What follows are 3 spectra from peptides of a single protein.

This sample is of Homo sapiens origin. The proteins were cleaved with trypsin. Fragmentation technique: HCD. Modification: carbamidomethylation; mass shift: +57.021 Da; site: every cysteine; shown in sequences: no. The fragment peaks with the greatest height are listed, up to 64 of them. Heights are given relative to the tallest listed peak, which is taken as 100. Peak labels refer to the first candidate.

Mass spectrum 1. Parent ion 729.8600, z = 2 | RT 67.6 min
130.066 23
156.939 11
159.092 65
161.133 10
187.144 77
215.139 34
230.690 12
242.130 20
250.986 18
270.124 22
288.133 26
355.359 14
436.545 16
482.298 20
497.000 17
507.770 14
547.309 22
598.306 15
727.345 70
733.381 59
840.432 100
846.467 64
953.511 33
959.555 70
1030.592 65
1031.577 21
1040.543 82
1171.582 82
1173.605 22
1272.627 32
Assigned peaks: {"598.306": "y4", "727.345": "y5", "840.432": "y6", "953.511": "y7", "1040.543": "y8", "1171.582": "y9", "1272.627": "y10", "288.133": "b2", "270.124": "b2-H2O", "159.092": "immonium W"}
ID: WTMSLLEEFFR [almost certain]

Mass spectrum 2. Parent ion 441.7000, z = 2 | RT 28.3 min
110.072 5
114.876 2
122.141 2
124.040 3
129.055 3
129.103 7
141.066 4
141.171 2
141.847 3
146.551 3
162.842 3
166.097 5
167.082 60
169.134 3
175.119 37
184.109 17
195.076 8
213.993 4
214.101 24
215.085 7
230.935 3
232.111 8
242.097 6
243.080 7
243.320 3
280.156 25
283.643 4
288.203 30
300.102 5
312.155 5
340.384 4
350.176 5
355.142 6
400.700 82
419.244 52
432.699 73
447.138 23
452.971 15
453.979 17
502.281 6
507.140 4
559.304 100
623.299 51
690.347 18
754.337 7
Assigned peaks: {"175.119": "y1", "288.203": "y2", "419.244": "y3", "283.643": "y4++", "623.299": "y5", "312.155": "y5++", "754.337": "y6", "502.281": "y4-CH4SO", "559.304": "y5-CH4SO", "280.156": "y5-CH4SO++", "690.347": "y6-CH4SO", "242.097": "b2-H2O", "243.080": "b2-NH3", "300.102": "b3-NH3", "447.138": "b4-NH3", "232.111": "a2", "432.699": "precursor-H2O++"}
ID: QMGM(ox)MLR [highly likely]

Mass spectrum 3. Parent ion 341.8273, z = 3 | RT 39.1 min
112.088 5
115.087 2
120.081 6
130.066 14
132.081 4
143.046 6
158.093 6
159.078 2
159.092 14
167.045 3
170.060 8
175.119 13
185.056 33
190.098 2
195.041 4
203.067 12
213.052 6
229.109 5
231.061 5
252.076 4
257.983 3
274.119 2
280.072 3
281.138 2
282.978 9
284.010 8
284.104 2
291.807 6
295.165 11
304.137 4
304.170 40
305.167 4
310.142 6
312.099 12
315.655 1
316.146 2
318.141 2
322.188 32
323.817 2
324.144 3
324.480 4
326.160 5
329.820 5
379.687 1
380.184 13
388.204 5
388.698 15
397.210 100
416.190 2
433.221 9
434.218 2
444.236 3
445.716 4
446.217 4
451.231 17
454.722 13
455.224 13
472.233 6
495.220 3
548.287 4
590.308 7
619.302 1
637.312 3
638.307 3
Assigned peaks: {"175.119": "y1", "322.188": "y2", "451.231": "y3", "304.170": "y4++", "397.210": "y5++", "454.722": "y6++", "231.061": "b2", "158.093": "y1-NH3", "433.221": "y3-H2O", "590.308": "y4-NH3", "295.165": "y4-H2O++", "388.204": "y5-H2O++", "388.698": "y5-NH3++", "445.716": "y6-H2O++", "213.052": "b2-H2O", "203.067": "a2", "472.233": "internal WRE", "619.302": "internal WREF", "112.088": "immonium R-NH3", "120.081": "immonium F", "159.092": "immonium W", "446.217": "y6-H2O++ iso1", "455.224": "y6++ iso1"}
ID: DDWREFR [almost certain]

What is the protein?
Dual specificity calcium/calmodulin-dependent 3',5'-cyclic nucleotide phosphodiesterase 1C (PDE1C, Q14123).

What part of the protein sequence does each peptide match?
QMGMMLR (113-119), DDWREFR (324-330), WTMSLLEEFFR (390-400).

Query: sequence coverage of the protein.
Together they cover 25 out of 709 residues (4%).